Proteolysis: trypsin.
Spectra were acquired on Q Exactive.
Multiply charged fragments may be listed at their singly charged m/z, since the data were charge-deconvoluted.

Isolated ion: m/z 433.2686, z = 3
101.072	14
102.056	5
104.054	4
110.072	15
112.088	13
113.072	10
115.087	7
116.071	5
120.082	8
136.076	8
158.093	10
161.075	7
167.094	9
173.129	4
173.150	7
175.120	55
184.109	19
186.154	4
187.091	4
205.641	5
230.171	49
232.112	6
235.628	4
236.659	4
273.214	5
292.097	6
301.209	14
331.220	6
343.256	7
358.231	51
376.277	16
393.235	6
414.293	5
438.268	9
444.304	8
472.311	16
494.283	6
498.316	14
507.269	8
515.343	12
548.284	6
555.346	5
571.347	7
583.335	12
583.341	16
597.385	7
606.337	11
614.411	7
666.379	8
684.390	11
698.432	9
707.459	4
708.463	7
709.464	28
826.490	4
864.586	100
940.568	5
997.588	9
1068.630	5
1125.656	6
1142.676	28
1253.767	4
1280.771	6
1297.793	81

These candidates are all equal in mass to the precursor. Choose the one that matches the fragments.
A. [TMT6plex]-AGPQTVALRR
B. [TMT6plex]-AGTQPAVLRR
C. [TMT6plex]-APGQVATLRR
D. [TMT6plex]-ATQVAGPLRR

A - [TMT6plex]-AGPQTVALRR. Looking at matched b and y ions, we get 11 for A, 9 for B, 7 for C and 5 for D.

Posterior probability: 0.99
Matched peaks:
m/z 1297.793: parent
m/z 175.120: y(1)
m/z 358.231: b(2)
m/z 230.171: whole tag
m/z 583.341: b(4)
m/z 101.072: imm Q
m/z 498.316: y(4)-17
m/z 301.209: b(1)
m/z 112.088: imm R-17
m/z 515.343: y(4)
m/z 684.390: b(5)
m/z 158.093: y(1)-17
m/z 698.432: y(6)-17
m/z 997.588: y(9)
m/z 666.379: b(5)-18
m/z 444.304: y(3)
m/z 597.385: y(5)-17
m/z 614.411: y(5)
m/z 331.220: y(2)
m/z 940.568: y(8)
m/z 555.346: a(4)
m/z 273.214: a(1)
m/z 826.490: y(7)-17